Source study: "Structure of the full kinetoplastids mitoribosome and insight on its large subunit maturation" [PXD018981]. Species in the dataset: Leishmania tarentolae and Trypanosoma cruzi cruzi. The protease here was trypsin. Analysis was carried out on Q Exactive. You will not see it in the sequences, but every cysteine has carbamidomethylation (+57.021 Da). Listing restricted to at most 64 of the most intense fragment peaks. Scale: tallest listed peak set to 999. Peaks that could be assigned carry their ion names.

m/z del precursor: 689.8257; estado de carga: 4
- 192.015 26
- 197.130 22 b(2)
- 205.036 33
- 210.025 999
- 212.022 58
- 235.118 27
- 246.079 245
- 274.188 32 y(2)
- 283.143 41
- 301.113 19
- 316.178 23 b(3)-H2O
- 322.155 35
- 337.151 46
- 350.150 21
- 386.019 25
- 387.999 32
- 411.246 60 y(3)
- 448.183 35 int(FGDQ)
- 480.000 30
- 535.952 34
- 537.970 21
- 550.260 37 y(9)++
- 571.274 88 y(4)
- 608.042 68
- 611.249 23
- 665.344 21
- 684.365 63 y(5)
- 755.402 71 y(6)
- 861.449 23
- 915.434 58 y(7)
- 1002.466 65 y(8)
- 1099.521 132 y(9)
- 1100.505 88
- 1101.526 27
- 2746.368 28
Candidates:
  VPHNGKDIWYFGDQPSCALCHVR, probability 90%
Mods: only the fixed ones; Theoretical neutral mass: 2755.2748 Da; Error: -0.4 ppm; Share of listed intensity explained: 26%; Bond coverage: 9 of 22; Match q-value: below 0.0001; Neutral mass: 2755.274 Da; Order not shown by the fragments: V1-P2, H3-Q14, V22-R23